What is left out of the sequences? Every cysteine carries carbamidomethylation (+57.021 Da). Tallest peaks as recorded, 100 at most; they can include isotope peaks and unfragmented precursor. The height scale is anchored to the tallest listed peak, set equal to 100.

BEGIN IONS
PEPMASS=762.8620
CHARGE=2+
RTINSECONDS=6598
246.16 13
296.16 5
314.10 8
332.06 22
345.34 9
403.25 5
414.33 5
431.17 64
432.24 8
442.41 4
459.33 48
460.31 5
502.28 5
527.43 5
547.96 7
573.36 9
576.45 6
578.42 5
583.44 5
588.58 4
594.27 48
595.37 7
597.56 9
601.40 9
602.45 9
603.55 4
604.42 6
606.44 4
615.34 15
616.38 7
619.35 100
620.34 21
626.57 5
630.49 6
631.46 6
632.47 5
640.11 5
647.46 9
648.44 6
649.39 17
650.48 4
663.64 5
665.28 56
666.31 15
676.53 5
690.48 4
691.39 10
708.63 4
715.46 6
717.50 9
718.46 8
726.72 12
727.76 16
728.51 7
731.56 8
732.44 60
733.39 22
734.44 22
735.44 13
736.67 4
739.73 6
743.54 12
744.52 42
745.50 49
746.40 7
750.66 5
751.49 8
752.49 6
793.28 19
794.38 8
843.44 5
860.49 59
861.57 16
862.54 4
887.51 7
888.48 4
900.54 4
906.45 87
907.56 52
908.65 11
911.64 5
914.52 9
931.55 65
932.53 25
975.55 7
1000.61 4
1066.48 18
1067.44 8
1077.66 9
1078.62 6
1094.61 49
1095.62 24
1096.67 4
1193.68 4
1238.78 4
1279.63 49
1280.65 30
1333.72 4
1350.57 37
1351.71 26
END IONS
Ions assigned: y2 (246.16), y3 (345.34), y4 (459.33), y5 (619.35), y6 (732.44), y7 (860.49), y8 (931.55), y9 (1094.61), y9^2 (547.96), y10 (1193.68), y10^2 (597.56), b3 (332.06), b4 (431.17), b5 (594.27), b6 (665.28), b7 (793.28), b8 (906.45), b9 (1066.48), b11 (1279.63), b12 (1350.57), y5-H2O (601.40), y6-NH3 (715.46), y7-NH3 (843.44), y8-NH3 (914.52), b3-H2O (314.10), a4 (403.25), b4 13C (432.24), y4 13C (460.31), b5 13C (595.37), y5 13C (620.34), b6 13C (666.31), y6 13C (733.39), b7 13C (794.38), y7 13C (861.57), b8 13C (907.56), y8 13C (932.53), b9 13C (1067.44), y9 13C (1095.62), b11 13C (1280.65), b12 13C (1351.71)
Match: [Formyl]-SSEVYAQLCNVAR (90%)
Modified residues: formylation on the N-terminus
Molecular formula: C63H101N19O23S
Calculated mass: 1523.7038 Da
Precursor mass error: +3.7 ppm
Matched intensity: 69%
Bond coverage: 10 of 12
Taxon: Homo sapiens
Measured neutral mass: 1523.709 Da
Order taken from the database: S1-E3

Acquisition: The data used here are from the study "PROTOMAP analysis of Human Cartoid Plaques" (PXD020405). Taxonomy: Homo sapiens. Peptides were produced with trypsin as the protease. Fragment ions were generated by CID. Fragment tolerance: 0.5 m/z.